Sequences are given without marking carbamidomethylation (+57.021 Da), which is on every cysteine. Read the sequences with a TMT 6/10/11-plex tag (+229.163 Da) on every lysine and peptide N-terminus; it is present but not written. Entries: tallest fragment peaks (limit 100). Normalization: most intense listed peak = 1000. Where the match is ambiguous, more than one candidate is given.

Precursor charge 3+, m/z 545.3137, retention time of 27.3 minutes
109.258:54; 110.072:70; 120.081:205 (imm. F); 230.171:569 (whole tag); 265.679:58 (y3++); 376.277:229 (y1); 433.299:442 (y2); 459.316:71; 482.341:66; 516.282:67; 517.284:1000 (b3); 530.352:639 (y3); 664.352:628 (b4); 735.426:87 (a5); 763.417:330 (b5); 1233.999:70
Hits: {"ATDFVVNQPGK": 0.99}
Modifications: only the fixed ones
Error: -3.0 ppm
Explained intensity: 91%
Protein match: Isocitrate dehydrogenase [NADP] (idh2, Q7ZUP6)
Organism: Danio rerio
Precursor neutral mass: 1632.919 Da
Stretches of unproven order: A1-D3, V6-Q8

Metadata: In terms of species, the sample is from Danio rerio. The sample: material: testis; time: 21 days exposure. Protein cleavage by trypsin. Spectra were acquired on Q Exactive.